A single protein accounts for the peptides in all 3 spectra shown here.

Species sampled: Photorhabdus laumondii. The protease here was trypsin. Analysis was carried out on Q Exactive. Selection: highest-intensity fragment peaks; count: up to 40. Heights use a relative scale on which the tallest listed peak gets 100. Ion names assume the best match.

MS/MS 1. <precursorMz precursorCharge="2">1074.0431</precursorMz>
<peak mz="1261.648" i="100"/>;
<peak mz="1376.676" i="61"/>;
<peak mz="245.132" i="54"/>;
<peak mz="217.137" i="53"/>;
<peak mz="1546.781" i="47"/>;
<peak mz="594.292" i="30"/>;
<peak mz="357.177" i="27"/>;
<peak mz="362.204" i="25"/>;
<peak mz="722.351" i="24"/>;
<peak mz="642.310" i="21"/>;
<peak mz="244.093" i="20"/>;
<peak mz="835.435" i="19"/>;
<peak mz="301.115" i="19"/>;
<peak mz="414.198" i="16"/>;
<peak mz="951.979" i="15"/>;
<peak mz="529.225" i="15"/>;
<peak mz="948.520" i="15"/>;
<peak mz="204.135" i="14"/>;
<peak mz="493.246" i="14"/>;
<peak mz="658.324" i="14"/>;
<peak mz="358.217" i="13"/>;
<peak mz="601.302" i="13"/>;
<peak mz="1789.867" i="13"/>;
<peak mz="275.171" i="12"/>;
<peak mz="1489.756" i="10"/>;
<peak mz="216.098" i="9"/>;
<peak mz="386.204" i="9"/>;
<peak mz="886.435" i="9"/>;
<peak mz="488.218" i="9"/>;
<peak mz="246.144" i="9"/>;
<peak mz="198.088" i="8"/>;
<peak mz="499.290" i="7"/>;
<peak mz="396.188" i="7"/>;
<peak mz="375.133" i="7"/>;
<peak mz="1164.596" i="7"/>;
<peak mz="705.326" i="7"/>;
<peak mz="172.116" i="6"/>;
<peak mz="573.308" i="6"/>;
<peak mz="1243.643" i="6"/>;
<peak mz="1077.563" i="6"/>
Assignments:
y2 +GK 204.135
y3 +A 275.171
y4 +S 362.204
y5 +M 493.246
y6 +T 594.292
y7 +Q 722.351
y8 +L 835.435
y9 +L 948.520
y10 +E 1077.563
y11 +S 1164.596
y12 +P 1261.648
y13 +D 1376.676
y14 +I 1489.756
y15 +G 1546.781
y17 +DQ 1789.867
y18^2 +L 951.979
b2 +MI 245.132
b3 +L 358.217
b5 +DQ 601.302
b6 +G 658.324
b8 +ID 886.435
y7-NH3 705.326
y12-H2O 1243.643
a2 217.137
a5 573.308
int(SAG-H2O) 198.088
int(SAG) 216.098
int(DQ) 244.093
int(DQG) 301.115
int(LDQ) 357.177
int(LDQG) 414.198
Leading candidate: MILDQGIDPSELLQTMSAGK [0.99]

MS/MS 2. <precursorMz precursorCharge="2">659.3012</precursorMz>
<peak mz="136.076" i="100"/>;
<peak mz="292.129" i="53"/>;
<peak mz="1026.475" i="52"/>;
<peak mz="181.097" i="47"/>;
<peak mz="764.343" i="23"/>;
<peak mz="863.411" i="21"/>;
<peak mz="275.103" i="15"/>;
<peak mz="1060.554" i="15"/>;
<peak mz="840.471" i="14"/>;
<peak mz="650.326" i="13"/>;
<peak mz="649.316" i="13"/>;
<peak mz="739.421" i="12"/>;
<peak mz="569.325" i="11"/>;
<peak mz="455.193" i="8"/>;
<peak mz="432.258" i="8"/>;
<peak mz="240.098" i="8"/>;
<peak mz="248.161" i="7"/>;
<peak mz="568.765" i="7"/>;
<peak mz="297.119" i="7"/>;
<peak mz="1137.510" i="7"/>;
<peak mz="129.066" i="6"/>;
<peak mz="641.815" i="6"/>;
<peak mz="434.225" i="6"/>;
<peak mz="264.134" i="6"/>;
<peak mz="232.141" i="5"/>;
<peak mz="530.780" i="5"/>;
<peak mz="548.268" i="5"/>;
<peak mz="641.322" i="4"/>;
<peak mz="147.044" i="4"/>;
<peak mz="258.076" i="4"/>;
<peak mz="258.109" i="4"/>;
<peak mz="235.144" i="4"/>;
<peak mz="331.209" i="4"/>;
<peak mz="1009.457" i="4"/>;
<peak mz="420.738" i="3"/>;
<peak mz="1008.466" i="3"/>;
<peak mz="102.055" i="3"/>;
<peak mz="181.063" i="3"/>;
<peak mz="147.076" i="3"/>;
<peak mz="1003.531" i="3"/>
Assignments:
y2 +TK 248.161
y4 +GE 434.225
y5 +N 548.268
y6 +T 649.316
y7 +D 764.343
y8 +V 863.411
y9 +Y 1026.475
b2 +YQ 292.129
b3 +Y 455.193
y9-H2O 1008.466
y9-NH3 1009.457
y10-NH3 1137.510
y10-H2O^2 568.765
b2-NH3 275.103
a2 264.134
E immonium 102.055
Y immonium 136.076
Leading candidate: YQYVDTNGETK [0.99]

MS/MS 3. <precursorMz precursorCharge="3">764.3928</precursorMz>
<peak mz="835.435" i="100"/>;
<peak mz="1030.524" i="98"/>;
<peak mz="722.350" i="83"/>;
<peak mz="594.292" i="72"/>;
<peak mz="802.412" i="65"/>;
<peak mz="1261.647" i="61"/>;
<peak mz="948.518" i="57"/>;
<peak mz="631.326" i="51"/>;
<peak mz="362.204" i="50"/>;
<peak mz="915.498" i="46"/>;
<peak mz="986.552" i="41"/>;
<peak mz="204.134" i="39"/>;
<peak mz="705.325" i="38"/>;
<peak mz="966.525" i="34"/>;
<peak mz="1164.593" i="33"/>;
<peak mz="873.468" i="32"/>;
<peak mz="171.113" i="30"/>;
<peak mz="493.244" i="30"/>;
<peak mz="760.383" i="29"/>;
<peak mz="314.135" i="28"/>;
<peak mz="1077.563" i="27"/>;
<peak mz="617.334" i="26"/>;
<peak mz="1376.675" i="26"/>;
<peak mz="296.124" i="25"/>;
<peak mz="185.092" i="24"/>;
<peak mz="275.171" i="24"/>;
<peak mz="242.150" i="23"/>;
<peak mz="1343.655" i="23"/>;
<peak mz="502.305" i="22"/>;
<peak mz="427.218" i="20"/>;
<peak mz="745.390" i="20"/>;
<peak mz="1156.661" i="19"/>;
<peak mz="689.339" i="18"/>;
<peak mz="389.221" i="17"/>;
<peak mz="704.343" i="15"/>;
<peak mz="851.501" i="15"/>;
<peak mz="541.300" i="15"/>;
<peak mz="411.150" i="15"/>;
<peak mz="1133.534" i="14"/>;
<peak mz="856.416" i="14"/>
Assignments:
y2 +GK 204.134
y3 +A 275.171
y4 +S 362.204
y5 +M 493.244
y6 +T 594.292
y7 +Q 722.350
y8 +L 835.435
y9 +L 948.518
y10 +E 1077.563
y11 +S 1164.593
y12 +P 1261.647
y12^2 631.326
y13 +D 1376.675
b3 +KM[Oxidation]I 389.221
b4 +L 502.305
b5 +D 617.334
b6 +Q 745.390
b7 +G 802.412
b8 +I 915.498
b9 +D 1030.524
b12 +PSE 1343.655
y7-H2O 704.343
y7-NH3 705.325
b8-CH4SO 851.501
b9-CH4SO 966.525
int(PS) 185.092
int(PSE-H2O) 296.124
int(PSE) 314.135
int(PSEL) 427.218
Leading candidate: KM[Oxidation]ILDQGIDPSELLQTMSAGK [0.99]
Likely co-fragmented peptide: VAAEGIILAEVAADGK/2 at m/z 763.93, with b2 171.113, b3 242.150, b6 541.300, y7 689.339, y8 760.383, y9 873.468, y10 986.552, y12 1156.661

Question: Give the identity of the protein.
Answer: DNA-binding protein (GPY51_17440, A0A6L9JMI1).

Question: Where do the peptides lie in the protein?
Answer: KMILDQGIDPSELLQTMSAGK (62-82), MILDQGIDPSELLQTMSAGK (63-82), YQYVDTNGETK (96-106).

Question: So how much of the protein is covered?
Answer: 24% of the sequence (32 out of 134 residues).